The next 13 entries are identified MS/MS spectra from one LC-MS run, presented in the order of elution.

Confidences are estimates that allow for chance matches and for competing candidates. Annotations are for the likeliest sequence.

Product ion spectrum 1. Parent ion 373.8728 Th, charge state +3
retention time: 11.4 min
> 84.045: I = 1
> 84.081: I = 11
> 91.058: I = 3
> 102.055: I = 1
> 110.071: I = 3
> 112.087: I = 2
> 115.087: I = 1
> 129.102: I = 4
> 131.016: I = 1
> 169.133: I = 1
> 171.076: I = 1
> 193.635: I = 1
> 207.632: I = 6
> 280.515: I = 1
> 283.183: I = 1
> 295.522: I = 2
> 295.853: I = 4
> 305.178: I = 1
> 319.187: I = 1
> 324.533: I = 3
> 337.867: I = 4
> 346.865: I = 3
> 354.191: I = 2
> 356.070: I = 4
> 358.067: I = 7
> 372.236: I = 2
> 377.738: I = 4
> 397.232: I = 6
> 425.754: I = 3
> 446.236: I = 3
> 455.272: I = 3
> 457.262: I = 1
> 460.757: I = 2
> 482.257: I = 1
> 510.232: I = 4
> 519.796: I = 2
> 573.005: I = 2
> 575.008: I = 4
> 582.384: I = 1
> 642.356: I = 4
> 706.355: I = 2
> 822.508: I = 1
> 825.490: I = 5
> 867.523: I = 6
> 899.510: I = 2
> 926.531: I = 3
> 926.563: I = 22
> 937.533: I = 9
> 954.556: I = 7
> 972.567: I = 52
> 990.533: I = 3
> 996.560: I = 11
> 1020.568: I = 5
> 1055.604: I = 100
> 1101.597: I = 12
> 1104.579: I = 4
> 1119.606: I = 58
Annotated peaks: y4+ 510.232, y6+ 706.355, y8++ 482.257, b3++ 207.632, b7+ 867.523, b8+ 954.556, y1-CH4SO+ 102.055, y4-CH4SO+ 446.236, y6-CH4SO+ 642.356, y8-CH4SO+ 899.510, b3-NH3+ 397.232, b7-NH3++ 425.754, b8-NH3+ 937.533, a8+ 926.563, parent+ 1119.606, Imm-R-NH3 112.087
Possible peptides:
#1 RTRPVTRSM(ox) (90%)

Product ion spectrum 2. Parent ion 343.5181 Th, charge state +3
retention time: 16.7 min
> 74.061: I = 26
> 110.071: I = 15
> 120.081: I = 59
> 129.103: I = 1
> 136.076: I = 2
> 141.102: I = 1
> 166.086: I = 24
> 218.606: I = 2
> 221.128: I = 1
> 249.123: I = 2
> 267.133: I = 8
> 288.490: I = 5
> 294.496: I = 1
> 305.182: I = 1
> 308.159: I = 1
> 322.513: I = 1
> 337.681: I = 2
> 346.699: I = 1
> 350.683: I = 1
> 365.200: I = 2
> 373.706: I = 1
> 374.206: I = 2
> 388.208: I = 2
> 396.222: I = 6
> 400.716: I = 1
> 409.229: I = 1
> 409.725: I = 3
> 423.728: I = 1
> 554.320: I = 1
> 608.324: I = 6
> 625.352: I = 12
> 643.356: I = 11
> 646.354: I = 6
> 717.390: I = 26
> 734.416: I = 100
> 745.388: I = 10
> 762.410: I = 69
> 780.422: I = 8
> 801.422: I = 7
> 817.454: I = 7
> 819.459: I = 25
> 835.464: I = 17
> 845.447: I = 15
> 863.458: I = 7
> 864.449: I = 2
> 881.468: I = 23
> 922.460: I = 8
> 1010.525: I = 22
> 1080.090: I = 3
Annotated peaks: y1+ 166.086, y2+ 267.133, b6+ 625.352, b7+ 762.410, b8+ 863.458, y2-H2O+ 249.123, b6-NH3+ 608.324, b7-NH3+ 745.388, b8-H2O+ 845.447, a2+ 141.102, a7+ 734.416, a8+ 835.464, Imm-T 74.061, Imm-H 110.071, Imm-F 120.081
Possible peptides:
#1 APRRSGHTF (90%)

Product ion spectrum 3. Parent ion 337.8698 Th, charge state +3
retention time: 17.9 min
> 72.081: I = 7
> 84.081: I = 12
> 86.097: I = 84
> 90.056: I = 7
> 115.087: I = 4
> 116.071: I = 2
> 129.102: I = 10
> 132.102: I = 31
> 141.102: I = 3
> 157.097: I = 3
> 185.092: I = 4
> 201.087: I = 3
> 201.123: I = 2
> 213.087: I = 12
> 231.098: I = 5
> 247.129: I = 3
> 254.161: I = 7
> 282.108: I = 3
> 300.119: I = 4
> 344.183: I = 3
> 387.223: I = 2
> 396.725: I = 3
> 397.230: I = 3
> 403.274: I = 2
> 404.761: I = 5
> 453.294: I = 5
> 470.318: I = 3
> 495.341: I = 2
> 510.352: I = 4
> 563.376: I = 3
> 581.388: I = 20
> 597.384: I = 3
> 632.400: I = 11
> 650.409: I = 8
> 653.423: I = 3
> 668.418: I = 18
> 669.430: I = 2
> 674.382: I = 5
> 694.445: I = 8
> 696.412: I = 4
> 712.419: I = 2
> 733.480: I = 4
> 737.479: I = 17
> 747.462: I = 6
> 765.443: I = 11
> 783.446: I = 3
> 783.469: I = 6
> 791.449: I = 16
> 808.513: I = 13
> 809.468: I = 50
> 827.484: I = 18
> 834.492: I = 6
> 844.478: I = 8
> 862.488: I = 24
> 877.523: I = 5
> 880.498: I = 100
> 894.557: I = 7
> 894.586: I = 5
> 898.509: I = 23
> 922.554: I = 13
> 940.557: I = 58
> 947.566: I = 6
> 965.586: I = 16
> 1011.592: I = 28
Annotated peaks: y1+ 132.102, y2+ 247.129, y3+ 344.183, y8+ 940.557, b4+ 453.294, b5+ 581.388, b6+ 668.418, b8+ 880.498, y8-H2O+ 922.554, b5-H2O+ 563.376, b6-H2O+ 650.409, b7-H2O+ 747.462, b8-H2O+ 862.488, a2+ 141.102, parent+ 1011.592, int SP-CO 157.097, int SP 185.092, int PD 213.087, int PR 254.161, int SPD-H2O 282.108, int SPD 300.119, int PRKK 510.352, int PRKKS 597.384, Imm-K-NH3 84.081, Imm-L/I 86.097
Possible peptides:
#1 APRKKSPDL (99%)

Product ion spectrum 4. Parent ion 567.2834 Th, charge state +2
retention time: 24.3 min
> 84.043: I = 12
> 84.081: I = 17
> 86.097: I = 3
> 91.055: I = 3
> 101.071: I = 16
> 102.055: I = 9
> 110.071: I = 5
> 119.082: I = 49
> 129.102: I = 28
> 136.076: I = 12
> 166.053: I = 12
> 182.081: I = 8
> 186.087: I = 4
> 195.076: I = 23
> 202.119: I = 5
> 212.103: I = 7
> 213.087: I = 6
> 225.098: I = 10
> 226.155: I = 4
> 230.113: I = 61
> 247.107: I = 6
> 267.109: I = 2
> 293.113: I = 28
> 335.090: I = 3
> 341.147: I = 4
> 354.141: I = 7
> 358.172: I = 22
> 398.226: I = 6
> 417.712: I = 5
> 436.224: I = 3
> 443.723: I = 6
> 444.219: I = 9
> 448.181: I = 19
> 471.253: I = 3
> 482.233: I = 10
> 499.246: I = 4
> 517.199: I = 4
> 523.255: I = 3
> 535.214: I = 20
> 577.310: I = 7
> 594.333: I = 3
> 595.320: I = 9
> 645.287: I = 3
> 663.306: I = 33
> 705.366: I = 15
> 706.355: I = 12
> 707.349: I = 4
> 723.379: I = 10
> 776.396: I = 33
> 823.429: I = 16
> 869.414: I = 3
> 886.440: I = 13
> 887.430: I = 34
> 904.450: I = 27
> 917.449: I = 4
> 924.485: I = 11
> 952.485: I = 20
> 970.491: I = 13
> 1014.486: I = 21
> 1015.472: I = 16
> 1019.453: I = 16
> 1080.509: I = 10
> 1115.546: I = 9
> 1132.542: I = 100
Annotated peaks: y1+ 182.081, y3+ 448.181, y4+ 535.214, y5+ 663.306, y6+ 776.396, y7+ 904.450, b2+ 230.113, b3+ 358.172, b4+ 471.253, b8+ 952.485, y2-H2O+ 293.113, y4-H2O+ 517.199, y7-H2O+ 886.440, y7-NH3+ 887.430, y7-H2O++ 443.723, y7-NH3++ 444.219, y8-NH3+ 1015.472, b2-H2O+ 212.103, b2-NH3+ 213.087, b3-NH3+ 341.147, a2+ 202.119, a8+ 924.485, int SH 225.098, int HE 267.109, int SHE 354.141, int KSHE 482.233, Imm-E-H2O 84.043, Imm-K-NH3 84.081, Imm-L/I 86.097, Imm-Q 101.071, Imm-E 102.055, Imm-H 110.071, Imm-Y 136.076
Possible peptides:
#1 TQQIKSHEY (99%)

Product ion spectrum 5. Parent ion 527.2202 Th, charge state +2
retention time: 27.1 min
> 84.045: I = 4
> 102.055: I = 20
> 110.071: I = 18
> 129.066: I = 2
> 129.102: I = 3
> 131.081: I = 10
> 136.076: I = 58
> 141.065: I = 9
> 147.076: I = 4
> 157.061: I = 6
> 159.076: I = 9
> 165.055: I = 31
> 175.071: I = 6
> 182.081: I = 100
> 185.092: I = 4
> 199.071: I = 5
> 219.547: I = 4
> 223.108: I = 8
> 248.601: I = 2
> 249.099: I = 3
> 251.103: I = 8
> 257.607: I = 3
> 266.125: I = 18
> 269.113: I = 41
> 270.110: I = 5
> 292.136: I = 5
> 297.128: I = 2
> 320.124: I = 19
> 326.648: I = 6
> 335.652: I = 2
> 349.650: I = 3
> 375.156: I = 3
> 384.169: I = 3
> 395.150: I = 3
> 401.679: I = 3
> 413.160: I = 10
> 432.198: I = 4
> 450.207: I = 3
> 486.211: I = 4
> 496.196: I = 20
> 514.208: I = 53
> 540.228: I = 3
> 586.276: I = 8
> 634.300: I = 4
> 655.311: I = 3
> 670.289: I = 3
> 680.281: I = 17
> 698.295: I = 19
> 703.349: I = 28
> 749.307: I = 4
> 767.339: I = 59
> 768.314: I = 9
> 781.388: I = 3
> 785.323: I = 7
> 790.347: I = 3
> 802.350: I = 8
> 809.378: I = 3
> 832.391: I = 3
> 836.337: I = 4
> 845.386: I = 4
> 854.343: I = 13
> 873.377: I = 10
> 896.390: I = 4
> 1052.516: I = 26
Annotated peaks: y1+ 182.081, y2+ 269.113, y5+ 540.228, b2+ 266.125, b3+ 413.160, b4+ 514.208, b4++ 257.607, b6+ 698.295, b6++ 349.650, b7+ 785.323, y2-H2O+ 251.103, b2-NH3+ 249.099, b3-H2O+ 395.150, b4-CH4SO+ 450.207, b4-H2O+ 496.196, b4-H2O++ 248.601, b5-H2O++ 297.128, b6-H2O+ 680.281, b8-H2O+ 854.343, a4+ 486.211, int SS-CO 147.076, int SS-H2O 157.061, int SS 175.071, int PS 185.092, Imm-Q-NH3 84.045, Imm-H 110.071, Imm-Y 136.076
Possible peptides:
#1 HQM(ox)TPSSSY (99%)

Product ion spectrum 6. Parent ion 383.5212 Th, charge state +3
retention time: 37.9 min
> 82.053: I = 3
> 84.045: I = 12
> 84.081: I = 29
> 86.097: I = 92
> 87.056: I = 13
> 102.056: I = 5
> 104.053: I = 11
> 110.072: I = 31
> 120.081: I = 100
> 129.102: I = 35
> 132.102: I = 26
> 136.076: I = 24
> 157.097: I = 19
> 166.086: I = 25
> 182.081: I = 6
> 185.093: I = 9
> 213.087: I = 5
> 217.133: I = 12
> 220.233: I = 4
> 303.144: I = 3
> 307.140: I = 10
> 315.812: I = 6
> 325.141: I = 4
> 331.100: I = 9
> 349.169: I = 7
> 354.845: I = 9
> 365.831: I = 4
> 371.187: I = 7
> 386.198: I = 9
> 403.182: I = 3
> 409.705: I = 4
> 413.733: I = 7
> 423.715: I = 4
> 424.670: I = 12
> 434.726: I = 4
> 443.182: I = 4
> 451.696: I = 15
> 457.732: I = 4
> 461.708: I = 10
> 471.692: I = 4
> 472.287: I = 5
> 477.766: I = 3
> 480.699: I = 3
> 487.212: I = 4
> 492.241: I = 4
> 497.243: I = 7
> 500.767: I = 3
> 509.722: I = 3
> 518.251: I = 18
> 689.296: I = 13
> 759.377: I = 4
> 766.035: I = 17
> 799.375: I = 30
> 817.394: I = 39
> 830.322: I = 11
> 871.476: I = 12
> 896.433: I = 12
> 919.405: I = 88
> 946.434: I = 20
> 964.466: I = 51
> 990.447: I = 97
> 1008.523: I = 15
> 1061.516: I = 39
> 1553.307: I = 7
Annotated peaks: y1+ 166.086, y2+ 303.144, y5+ 689.296, y6+ 817.394, y7+ 964.466, y8+ 1061.516, b2+ 185.093, b7++ 423.715, b8++ 492.241, y6-H2O+ 799.375, a2+ 157.097, int PFKDRD 759.377, Imm-K-NH3 84.081, Imm-H 110.072, Imm-F 120.081
Possible peptides:
#1 SPFKDRDHF (99%)

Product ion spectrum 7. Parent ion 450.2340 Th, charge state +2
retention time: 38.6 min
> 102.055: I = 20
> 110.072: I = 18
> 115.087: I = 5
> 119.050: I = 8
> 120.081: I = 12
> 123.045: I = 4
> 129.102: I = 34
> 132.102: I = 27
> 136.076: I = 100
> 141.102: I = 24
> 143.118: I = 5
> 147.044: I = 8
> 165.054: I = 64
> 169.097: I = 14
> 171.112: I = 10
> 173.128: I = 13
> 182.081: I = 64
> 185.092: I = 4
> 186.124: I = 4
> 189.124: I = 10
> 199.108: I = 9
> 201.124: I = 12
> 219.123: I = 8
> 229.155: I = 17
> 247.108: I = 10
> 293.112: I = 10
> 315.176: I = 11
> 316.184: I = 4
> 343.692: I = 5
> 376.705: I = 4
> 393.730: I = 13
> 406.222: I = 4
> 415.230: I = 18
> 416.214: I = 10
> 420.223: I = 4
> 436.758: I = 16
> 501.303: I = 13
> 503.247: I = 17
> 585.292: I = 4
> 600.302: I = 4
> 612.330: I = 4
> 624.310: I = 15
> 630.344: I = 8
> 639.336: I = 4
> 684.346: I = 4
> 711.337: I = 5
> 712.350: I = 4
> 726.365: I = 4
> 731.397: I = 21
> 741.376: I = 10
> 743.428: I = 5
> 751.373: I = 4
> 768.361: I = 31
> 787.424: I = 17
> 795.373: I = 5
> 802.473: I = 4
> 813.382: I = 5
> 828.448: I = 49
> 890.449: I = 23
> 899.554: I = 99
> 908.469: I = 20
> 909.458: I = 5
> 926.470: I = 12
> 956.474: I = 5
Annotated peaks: y1+ 132.102, y2+ 189.124, y6+ 585.292, y7+ 741.376, b3+ 315.176, b6+ 624.310, b7+ 711.337, b8+ 768.361, y2-H2O+ 171.112
Possible peptides:
#1 SARPPDSGL (90%)

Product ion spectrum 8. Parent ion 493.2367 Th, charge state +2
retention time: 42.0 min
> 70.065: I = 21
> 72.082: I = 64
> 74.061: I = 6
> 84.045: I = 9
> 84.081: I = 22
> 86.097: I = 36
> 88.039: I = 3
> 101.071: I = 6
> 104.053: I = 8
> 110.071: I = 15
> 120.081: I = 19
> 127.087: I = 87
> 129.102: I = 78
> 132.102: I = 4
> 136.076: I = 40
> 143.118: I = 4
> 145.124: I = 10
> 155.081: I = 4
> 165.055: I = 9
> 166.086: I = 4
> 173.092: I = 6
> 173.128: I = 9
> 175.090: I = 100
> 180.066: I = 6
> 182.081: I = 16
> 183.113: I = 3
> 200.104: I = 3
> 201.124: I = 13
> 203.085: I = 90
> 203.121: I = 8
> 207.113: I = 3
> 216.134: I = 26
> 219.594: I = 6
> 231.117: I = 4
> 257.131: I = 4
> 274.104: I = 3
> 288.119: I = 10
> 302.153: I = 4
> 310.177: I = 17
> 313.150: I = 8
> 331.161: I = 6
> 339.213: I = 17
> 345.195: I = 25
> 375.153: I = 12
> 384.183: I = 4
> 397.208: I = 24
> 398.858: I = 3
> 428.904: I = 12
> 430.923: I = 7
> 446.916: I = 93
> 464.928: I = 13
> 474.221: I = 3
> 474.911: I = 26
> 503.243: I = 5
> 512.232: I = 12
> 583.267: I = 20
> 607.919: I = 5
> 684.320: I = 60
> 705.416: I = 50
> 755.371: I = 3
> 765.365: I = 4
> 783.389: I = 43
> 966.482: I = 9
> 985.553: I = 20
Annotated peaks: y1+ 182.081, y2+ 310.177, y3+ 397.208, y4+ 512.232, y5+ 583.267, y6+ 684.320, y7+ 783.389, b2+ 203.085, b3+ 302.153, a2+ 175.090, int ADS 274.104, int TAD 288.119, int DSK-H2O 313.150, int DSK 331.161, int TADS 375.153, Imm-V 72.082, Imm-T 74.061, Imm-K-NH3 84.081, Imm-D 88.039, Imm-M 104.053, Imm-Y 136.076
Possible peptides:
#1 AMVTADSKY (99%)

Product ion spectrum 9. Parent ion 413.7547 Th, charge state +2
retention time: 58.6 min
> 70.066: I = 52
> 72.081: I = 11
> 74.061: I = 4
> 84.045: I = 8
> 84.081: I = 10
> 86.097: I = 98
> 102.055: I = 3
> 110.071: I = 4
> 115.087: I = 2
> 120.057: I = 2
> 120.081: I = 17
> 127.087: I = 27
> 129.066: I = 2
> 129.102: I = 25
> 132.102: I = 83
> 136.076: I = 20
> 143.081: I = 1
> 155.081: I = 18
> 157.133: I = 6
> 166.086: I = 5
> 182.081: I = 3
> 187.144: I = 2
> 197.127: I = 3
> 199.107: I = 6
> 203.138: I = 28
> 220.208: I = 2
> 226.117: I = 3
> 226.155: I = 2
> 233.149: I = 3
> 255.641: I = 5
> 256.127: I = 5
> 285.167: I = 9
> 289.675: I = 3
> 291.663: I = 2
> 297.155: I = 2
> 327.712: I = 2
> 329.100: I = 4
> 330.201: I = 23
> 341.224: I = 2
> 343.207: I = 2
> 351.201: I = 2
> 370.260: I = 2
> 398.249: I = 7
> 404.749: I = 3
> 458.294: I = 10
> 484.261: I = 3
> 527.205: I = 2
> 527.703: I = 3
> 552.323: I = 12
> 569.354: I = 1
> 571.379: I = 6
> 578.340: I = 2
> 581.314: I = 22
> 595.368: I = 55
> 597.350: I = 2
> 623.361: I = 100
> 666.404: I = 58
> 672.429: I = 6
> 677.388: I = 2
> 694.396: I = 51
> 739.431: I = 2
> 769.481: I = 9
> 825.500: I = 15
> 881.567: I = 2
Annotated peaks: y1+ 132.102, y2+ 233.149, y3+ 330.201, y4+ 458.294, y5+ 571.379, y6+ 672.429, y7+ 769.481, b2+ 155.081, b3+ 256.127, y6-H2O++ 327.712, b4-H2O+ 351.201, a2+ 127.087, parent-H2O++ 404.749, Imm-P 70.066, Imm-T 74.061, Imm-K-NH3 84.081, Imm-L/I 86.097
Possible peptides:
#1 GPTLKPTL (99%)

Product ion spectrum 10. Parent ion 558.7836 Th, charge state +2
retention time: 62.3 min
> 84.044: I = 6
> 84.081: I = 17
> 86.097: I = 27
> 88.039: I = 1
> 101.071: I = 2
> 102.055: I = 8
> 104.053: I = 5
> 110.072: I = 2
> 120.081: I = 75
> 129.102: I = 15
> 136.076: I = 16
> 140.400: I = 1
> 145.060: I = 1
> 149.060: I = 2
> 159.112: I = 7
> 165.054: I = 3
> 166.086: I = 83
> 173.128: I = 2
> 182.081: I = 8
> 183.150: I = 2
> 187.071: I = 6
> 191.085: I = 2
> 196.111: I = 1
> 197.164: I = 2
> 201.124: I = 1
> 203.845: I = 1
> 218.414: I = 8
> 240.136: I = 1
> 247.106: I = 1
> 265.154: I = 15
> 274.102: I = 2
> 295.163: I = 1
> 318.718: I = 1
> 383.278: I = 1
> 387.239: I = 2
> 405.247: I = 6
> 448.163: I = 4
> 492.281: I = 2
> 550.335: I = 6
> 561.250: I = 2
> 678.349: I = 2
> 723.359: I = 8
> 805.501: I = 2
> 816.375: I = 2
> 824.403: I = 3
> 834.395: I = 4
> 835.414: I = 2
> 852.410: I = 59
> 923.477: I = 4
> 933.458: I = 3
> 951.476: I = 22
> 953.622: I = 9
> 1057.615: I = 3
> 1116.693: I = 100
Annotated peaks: y1+ 166.086, y2+ 265.154, b3+ 405.247, b4+ 492.281, b7+ 723.359, b8+ 852.410, b9+ 951.476, b3-H2O+ 387.239, b8-H2O+ 834.395, b9-H2O+ 933.458, a9+ 923.477, int SG 145.060, int LS-CO 173.128, int GE 187.071, int LS 201.124, int SGE 274.102, Imm-E-H2O 84.044, Imm-K-NH3 84.081, Imm-L/I 86.097, Imm-E 102.055, Imm-F 120.081, Imm-Y 136.076
Possible peptides:
#1 KYLSSSGEVF (99%)

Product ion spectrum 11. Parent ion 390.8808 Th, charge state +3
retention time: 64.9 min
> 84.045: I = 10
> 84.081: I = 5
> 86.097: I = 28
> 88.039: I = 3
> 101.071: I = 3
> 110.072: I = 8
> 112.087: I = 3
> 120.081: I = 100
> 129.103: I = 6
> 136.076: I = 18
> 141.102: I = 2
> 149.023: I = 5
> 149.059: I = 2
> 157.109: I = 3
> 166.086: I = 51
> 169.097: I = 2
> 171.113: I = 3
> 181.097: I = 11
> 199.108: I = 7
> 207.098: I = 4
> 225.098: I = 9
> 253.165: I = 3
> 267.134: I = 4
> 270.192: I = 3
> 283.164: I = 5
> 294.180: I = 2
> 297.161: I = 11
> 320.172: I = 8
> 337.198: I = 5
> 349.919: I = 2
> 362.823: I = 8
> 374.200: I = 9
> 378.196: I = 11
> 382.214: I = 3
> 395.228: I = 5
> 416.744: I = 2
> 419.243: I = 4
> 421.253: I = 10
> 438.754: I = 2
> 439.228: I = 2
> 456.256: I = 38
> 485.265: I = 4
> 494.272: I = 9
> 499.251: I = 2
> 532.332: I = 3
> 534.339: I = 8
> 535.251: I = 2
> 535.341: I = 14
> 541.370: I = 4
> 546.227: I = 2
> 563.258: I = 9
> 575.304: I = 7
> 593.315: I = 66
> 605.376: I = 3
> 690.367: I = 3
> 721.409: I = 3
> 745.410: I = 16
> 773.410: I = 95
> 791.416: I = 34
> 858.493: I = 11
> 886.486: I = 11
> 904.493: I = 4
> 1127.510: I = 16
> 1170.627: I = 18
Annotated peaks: y1+ 166.086, y2+ 267.134, b2+ 270.192, b4+ 456.256, b5+ 593.315, b5++ 297.161, b6+ 690.367, b7+ 791.416, b8+ 904.493, b2-NH3+ 253.165, b4-NH3+ 439.228, b5-H2O+ 575.304, b7-H2O+ 773.410, b8-H2O+ 886.486, b9-H2O++ 494.272, parent+ 1170.627, int PT-CO 171.113, int PT-H2O 181.097, int PT 199.108, Imm-L/I 86.097, Imm-D 88.039, Imm-H 110.072, Imm-R-NH3 112.087, Imm-F 120.081
Possible peptides:
#1 RIADHPTLTF (99%)
Probable co-eluting peptide: RYQDAIRVF (3+), giving b2+ 320.172, y3+ 421.253, y4+ 534.339, b4+ 563.258, y5+ 605.376

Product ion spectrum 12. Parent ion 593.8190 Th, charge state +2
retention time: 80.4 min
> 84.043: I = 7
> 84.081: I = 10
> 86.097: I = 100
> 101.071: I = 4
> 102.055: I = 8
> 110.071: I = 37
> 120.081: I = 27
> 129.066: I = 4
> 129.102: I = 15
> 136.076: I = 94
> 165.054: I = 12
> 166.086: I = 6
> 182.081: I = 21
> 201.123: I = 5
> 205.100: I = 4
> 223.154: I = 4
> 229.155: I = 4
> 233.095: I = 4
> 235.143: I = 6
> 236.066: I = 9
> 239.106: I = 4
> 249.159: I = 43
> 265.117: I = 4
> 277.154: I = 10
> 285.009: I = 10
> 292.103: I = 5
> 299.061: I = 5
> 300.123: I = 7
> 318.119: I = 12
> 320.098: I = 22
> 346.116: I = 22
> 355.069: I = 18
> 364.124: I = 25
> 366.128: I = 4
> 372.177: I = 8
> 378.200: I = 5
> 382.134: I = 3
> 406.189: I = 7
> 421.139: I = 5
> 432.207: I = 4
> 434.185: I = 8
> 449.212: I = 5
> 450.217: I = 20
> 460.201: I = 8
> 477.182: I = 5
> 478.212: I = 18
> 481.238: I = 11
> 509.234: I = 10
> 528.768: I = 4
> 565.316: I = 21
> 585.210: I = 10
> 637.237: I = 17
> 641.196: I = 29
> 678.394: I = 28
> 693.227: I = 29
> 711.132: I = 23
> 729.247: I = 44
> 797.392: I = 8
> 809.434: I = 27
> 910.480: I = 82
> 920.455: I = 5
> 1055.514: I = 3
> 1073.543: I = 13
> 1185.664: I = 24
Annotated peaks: y4+ 565.316, y5+ 678.394, y6+ 809.434, y7+ 910.480, y8+ 1073.543, b2+ 277.154, b3+ 378.200, b4+ 509.234, y8-NH3++ 528.768, a2+ 249.159, int TM-CO 205.100, int TM 233.095, int YT 265.117, Imm-L/I 86.097, Imm-Y 136.076
Possible peptides:
#1 IYTMIYRNL (99%)

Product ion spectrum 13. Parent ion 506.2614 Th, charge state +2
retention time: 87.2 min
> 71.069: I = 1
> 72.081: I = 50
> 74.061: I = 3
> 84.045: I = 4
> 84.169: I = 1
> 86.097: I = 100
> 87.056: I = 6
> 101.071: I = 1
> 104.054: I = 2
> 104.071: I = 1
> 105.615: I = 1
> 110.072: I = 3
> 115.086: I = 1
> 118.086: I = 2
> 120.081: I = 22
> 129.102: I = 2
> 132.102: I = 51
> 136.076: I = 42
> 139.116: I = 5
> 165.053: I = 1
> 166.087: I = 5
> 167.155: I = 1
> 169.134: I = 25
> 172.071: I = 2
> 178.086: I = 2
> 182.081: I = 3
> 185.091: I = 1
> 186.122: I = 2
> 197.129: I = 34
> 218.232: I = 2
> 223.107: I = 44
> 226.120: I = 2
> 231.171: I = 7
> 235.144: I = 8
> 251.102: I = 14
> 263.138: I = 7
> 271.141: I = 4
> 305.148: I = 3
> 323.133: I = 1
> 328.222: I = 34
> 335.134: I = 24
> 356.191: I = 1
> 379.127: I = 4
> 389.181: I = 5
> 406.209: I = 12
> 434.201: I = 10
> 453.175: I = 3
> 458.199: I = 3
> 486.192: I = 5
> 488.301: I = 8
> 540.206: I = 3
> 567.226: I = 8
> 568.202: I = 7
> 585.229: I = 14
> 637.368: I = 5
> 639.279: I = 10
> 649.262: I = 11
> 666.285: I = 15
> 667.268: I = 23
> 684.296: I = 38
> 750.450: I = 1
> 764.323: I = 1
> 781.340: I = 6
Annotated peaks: y1+ 132.102, y2+ 231.171, y3+ 328.222, b2+ 251.102, b5+ 585.229, b6+ 684.296, b4-H2O+ 453.175, b5-NH3+ 568.202, b6-H2O+ 666.285, b6-NH3+ 667.268, b7-NH3+ 764.323, a2+ 223.107, int VP-CO 169.134, int GN 172.071, int VP 197.129, int GNV 271.141, int YGN 335.134, int YGNV 434.201, Imm-V 72.081, Imm-L/I 86.097, Imm-N 87.056, Imm-Y 136.076
Possible peptides:
#1 SYYGNVPVI (99%)

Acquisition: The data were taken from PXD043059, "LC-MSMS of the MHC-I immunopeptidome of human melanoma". The sample was taken from Homo sapiens. Recorded for this sample: extract: MHC class I immunoprecipitated peptides. Digestion: none; peptides measured without protease treatment. Recorded on orbitrap.